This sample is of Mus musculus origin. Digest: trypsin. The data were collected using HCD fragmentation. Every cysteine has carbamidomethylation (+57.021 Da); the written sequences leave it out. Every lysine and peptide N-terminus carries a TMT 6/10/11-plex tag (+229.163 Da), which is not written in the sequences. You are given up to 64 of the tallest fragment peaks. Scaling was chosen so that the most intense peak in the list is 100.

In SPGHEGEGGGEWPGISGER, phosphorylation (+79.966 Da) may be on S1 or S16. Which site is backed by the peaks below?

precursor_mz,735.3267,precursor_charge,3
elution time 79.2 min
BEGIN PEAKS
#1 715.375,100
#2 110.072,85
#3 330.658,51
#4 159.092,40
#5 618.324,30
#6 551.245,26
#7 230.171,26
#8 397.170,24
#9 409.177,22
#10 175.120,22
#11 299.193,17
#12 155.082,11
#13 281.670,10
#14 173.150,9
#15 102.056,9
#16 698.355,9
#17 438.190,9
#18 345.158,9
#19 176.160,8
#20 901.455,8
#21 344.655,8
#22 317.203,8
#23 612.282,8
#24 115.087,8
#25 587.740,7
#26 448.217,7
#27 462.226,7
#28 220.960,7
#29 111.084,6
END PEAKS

b3 at 551.245, y6 at 618.324 and y7 at 715.375 will fit S1 but will not fit S16. The residue carrying it is S1: S(+79.97)PGHEGEGGGEWPGISGER.

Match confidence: near certain
Marked peaks:
- y7, 715.375
- imm(H), 110.072
- imm(W), 159.092
- y6, 618.324
- b3, 551.245
- cleaved tag, 230.171
- b1, 397.170
- b5++, 409.177
- y1, 175.120
- PG internal, 155.082
- imm(E), 102.056
- y7-NH3, 698.355
- y8, 901.455
- b4++, 344.655
- b10++, 587.740
- y4, 448.217